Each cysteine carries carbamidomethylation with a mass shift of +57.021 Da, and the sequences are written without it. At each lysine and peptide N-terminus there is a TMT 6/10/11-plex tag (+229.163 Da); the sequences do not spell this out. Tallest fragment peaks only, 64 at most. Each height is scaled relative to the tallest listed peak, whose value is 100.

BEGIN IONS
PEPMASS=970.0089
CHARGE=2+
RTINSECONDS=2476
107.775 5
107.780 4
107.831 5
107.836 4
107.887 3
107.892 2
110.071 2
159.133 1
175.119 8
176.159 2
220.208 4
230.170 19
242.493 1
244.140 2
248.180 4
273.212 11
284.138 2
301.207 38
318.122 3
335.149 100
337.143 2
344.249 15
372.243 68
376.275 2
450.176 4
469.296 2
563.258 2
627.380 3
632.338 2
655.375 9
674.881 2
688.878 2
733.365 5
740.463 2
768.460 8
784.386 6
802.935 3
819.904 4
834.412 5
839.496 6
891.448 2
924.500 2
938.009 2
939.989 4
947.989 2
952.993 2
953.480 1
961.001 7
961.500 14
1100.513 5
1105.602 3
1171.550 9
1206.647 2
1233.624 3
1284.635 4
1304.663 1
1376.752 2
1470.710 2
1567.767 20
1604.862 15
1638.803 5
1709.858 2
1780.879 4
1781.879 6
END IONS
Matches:
- AAPWLAEHTGLLDCR (99%)
PTMs: only the fixed ones; Theoretical neutral mass: 1937.9985 Da; Mass error: +2.5 ppm; Source protein: Probable cytosol aminopeptidase (pepA, A0ABX6NJZ2); Residues: 52-66; Taxon: Oceanidesulfovibrio marinus; Residues whose order the peaks leave open: E7-H8
Fragment ions: 175.119 is y1+; 335.149 is y2+; 450.176 is y3+; 563.258 is y4+; 733.365 is y6+; 834.412 is y7+; 1100.513 is y9+; 1171.550 is y10+; 1284.635 is y11+; 1470.710 is y12+; 1567.767 is y13+; 784.386 is y13++; 1638.803 is y14+; 819.904 is y14++; 301.207 is b1+; 372.243 is b2+; 469.296 is b3+; 655.375 is b4+; 768.460 is b5+; 839.496 is b6+; 1105.602 is b8+; 1206.647 is b9+; 632.338 is b10++; 1376.752 is b11+; 688.878 is b11++; 1604.862 is b13+; 802.935 is b13++; 318.122 is y2-NH3+; 273.212 is a1+; 344.249 is a2+; 627.380 is a4+; 740.463 is a5+; 961.001 is parent-H2O++; 961.500 is parent-NH3++; 284.138 is internal-PW; 110.071 is imm(H); 230.170 is intact tag

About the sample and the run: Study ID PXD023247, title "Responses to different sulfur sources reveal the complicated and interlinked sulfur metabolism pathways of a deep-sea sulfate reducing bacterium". Origin (species): Oceanidesulfovibrio marinus. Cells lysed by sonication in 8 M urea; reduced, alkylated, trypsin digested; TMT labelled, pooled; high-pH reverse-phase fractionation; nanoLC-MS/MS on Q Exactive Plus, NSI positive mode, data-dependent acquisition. Proteins were subjected to digestion with trypsin. How were the spectra acquired? On Q Exactive Plus, using HCD.